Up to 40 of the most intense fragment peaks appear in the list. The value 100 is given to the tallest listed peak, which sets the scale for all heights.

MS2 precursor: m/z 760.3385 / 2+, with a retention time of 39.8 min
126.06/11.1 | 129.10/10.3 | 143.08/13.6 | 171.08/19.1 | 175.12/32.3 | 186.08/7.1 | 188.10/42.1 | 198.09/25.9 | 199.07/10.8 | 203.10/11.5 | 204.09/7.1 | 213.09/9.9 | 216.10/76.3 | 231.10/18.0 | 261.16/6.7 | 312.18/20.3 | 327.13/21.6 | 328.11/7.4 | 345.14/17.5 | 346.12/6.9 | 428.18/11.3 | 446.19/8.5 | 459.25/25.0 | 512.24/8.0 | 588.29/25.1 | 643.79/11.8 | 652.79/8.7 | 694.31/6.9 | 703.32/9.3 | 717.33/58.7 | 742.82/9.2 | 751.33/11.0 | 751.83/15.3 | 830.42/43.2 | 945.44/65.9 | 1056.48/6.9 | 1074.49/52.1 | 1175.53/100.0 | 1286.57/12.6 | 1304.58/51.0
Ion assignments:
175.12 y1
188.10 a2
198.09 b2-H2O
199.07 b2-NH3
203.10 internal TE-CO
213.09 internal TE-H2O
216.10 b2
231.10 internal TE
312.18 y2
327.13 b3-H2O
328.11 b3-NH3
345.14 b3
346.12 internal TED
428.18 b4-H2O
446.19 b4
459.25 y3
588.29 y4
643.79 y10-H2O(2+)
652.79 y10(2+)
694.31 y11-H2O(2+)
703.32 y11(2+)
717.33 y5
751.33 precursor-H2O(2+)
751.83 precursor-NH3(2+)
830.42 y6
945.44 y7
1056.48 y8-H2O
1074.49 y8
1175.53 y9
1286.57 y10-H2O
1304.58 y10
Shortlist:
  NTETEDIEEFHR 99%
Formula: C63H94N18O26; Monoisotopic mass: 1518.6587 Da; Precursor mass error: +2.5 ppm; Bond coverage: 11 of 11; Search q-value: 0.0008; Protein's organism: Caenorhabditis elegans; Observed mass: 1518.662 Da; Termini: one end was not made by the enzyme

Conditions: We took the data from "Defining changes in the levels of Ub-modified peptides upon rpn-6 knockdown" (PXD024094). The analysed material came from Caenorhabditis elegans. Experimental condition: material: whole worms; genotype: wild type; time: day 5 of adulthood; extract: diGly (K-ε-GG) peptide enrichment; treatment: rpn-6 RNAi. Proteolytic enzyme: trypsin. The instrument was Q Exactive HF, and the fragmentation method was HCD.